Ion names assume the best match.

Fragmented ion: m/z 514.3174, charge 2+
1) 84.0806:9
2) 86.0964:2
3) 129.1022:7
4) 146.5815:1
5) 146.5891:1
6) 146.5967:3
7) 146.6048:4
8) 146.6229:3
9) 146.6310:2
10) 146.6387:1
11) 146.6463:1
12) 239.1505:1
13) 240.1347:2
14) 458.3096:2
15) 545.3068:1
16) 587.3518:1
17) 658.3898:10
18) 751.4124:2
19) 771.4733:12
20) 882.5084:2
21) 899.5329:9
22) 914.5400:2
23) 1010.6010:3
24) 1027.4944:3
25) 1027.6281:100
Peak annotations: 458.3096 y4; 587.3518 y5; 658.3898 y6; 771.4733 y7; 899.5329 y8; 882.5084 y8-NH3; 239.1505 b2-H2O; 240.1347 b2-NH3; 1027.6281 prec; 84.0806 K-NH3 immonium; 86.0964 L/I immonium
ID: KQIAEAVRL
Conf.: very likely
Close rivals: n/a
Modifications: none
Molecular formula: C45H82N14O13
Share of listed intensity explained: 81%
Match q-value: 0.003
From protein: Mitofusin-2 (MFN2, O95140)
Taxon: Homo sapiens
Observed mass: 1026.620 Da
Order not fixed by the main ion series: A6-L9

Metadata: The sample was obtained from Homo sapiens. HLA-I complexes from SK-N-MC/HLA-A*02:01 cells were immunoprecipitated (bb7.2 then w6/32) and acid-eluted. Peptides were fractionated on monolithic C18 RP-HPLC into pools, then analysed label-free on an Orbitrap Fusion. Sample details: run type: fraction series; strain: SK-N-MC expressing HLA-A*02:01; material: cells; health: Ewing sarcoma; treatment: untreated; extract: HLA class I peptides (bb7.2 immunoprecipitation); fraction: 8. Protease digestion: not performed. Recorded on Orbitrap Fusion.